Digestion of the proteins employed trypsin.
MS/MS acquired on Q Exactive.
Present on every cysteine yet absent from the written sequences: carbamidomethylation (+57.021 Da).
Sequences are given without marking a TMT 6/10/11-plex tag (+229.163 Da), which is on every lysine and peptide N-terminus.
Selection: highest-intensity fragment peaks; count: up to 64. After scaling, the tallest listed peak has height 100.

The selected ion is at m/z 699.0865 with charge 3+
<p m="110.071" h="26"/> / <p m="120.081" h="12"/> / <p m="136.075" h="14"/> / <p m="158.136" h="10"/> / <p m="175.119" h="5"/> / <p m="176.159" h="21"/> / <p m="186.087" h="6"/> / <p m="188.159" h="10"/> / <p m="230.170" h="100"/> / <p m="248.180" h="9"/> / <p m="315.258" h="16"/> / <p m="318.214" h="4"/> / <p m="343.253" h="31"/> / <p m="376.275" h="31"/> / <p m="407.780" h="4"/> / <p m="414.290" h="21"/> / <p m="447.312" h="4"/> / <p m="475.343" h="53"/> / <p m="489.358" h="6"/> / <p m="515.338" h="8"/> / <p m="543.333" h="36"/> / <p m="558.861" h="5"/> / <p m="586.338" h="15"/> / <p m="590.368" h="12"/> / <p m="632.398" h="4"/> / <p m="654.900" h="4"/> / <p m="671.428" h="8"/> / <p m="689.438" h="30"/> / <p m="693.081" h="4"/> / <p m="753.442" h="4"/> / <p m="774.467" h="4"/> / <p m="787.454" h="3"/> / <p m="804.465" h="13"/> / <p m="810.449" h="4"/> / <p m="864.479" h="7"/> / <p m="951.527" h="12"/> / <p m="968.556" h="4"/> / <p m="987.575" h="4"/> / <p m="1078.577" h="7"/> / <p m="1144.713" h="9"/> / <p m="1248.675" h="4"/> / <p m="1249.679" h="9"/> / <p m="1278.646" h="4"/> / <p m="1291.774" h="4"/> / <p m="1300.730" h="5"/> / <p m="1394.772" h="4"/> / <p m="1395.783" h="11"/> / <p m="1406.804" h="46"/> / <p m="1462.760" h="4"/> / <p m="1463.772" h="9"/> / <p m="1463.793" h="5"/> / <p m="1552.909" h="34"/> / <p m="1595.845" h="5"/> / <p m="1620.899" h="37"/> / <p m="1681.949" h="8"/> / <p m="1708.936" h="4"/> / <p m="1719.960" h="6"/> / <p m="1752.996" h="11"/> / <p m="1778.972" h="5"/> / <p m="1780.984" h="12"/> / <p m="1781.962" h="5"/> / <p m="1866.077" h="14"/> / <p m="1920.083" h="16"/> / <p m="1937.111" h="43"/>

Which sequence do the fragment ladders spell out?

A precursor at m/z 699.0865 with charge 3+ means a neutral mass of 2094.238 Da.

In the y series, reading runs from the C-terminus and begins at water plus a proton (19.018):
y1 376.275: +357.257 = K(+229.16)
y2 475.343: +99.068 = V
y3 590.368: +115.025 = D
y4 689.438: +99.070 = V
y5 804.465: +115.027 = D
y6 951.527: +147.062 = F
y? 1552.909: +601.382 = residues left unassigned
y? 1681.949: +129.040 = E
y? 1752.996: +71.047 = A
The whole peptide (MH+) lies 342.25 above the last y ion, matching L/I with the terminal +229.16

Reading the b ions from the N-terminus, with a proton (1.007) as the start:
b1 343.253: +342.246 = L/I with the terminal +229.16
b2 414.290: +71.037 = A
b3 543.333: +129.043 = E
b5 787.454: +244.121 = possibly F + P, or L/I + M (order not shown)
b6 1144.713: +357.259 = K(+229.16)
b7 1291.774: +147.061 = F
b8 1406.804: +115.030 = D
b10 1620.899: +214.095 = possibly D + V (order not shown)
b11 1719.960: +99.061 = V
Difference between MH+ less water and the last b ion: 357.27 = K(+229.16)

Partial sequence: LAE[gap 244.121]KFDVDVK. Each L may be isoleucine.

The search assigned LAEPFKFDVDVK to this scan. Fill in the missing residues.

- PF: calculated 244.121, observed 244.121
Total: 2094.233 Da calculated, 2094.238 Da from the precursor.

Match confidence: 99%
Fragment annotation: tag ion = 230.17, y2 = 475.34, b8 = 1406.80, b10 = 1620.90, b3 = 543.33, y9 = 1552.91, y1 = 376.28, b1 = 343.25, y4 = 689.44, b2 = 414.29, a1 = 315.26, y5 = 804.47, F immonium = 120.08, y6 = 951.53, y3 = 590.37, y11 = 1753.00, b6 = 1144.71, y4-H2O = 671.43, a3 = 515.34, y10 = 1681.95, int PFKFD = 864.48, b11 = 1719.96, y7(2+) = 654.90, b7 = 1291.77, parent-H2O(3+) = 693.08, b9(2+) = 753.44, b5 = 787.45